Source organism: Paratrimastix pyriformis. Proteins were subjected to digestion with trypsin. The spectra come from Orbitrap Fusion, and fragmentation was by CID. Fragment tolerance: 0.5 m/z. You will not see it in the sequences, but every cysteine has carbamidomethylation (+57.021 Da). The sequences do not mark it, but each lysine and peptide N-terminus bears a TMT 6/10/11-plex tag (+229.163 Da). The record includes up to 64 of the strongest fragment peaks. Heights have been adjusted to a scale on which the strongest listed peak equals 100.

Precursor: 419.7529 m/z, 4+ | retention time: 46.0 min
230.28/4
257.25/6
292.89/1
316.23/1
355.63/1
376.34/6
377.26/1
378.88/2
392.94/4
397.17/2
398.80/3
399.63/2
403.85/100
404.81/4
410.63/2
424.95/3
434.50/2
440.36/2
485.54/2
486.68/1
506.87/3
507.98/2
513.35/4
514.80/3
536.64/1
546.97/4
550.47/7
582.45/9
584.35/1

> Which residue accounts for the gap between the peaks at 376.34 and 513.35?
The observed gap, 137.01, agrees with the residue mass of histidine (H), 137.06.

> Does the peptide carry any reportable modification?
Yes. The peptide carries the following: oxidation on M2.

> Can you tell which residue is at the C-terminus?
Lysine, i.e. K.

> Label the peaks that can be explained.
y2^2 = 257.25; y1 = 376.34; y1 iso1 = 377.26; b3^2 = 424.95; y2 = 513.35; b5^2 = 546.97; b6^2 = 582.45

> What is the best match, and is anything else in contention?
NM(ox)KPFAHK
Match probability: 90%

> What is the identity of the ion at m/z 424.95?
The peak at m/z 424.95 belongs to b3^2, i.e. the first 3 residues (NMK), charge 2+.

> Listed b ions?
b3, b5 and b6.